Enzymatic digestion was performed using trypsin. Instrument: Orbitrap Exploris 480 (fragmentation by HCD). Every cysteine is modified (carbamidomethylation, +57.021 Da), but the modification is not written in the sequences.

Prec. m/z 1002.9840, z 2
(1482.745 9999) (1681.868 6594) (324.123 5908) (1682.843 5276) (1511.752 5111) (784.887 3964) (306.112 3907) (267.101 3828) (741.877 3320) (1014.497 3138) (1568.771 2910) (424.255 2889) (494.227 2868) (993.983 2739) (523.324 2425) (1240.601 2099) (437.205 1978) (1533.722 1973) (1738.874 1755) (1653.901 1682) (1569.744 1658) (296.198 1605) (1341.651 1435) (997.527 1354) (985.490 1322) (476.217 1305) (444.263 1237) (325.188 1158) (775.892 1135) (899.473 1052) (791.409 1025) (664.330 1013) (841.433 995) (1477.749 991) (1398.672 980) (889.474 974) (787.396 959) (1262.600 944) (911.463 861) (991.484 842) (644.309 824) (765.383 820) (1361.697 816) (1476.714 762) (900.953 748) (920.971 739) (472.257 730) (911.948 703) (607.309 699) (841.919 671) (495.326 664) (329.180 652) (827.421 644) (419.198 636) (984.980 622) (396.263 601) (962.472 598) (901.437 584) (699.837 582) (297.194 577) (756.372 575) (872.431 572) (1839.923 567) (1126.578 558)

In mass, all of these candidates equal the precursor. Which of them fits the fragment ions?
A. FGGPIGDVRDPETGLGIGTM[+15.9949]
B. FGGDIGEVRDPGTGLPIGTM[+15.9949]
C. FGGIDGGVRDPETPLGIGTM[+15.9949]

FGGPIGDVRDPETGLGIGTM[+15.9949] (A).

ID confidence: 99%
Marked peaks: 267.101 is y2+ | 306.112 is y3-H2O+ | 324.123 is y3+ | 325.188 is int GGPI | 329.180 is int TGLG | 419.198 is y4-H2O+ | 437.205 is y4+ | 444.263 is a5+ | 472.257 is b5+ | 476.217 is y5-H2O+ | 494.227 is y5+ | 607.309 is y6+ | 644.309 is b7+ | 664.330 is y7+ | 699.837 is b14++ | 756.372 is b15++ | 765.383 is y8+ | 775.892 is b16-H2O++ | 784.887 is b16++ | 841.433 is b17++ | 872.431 is y17++ | 899.473 is b9+ | 900.953 is y18++ | 911.463 is b19-H2O++ | 911.948 is b19-NH3++ | 991.484 is y10+ | 993.983 is precursor-H2O++ | 1014.497 is b10+ | 1240.601 is b12+ | 1262.600 is y12+ | 1341.651 is b13+ | 1361.697 is y13+ | 1398.672 is b14+ | 1476.714 is y14+ | 1511.752 is b15+ | 1533.722 is y15+ | 1568.771 is b16+ | 1681.868 is b17+ | 1738.874 is b18+ | 1839.923 is b19+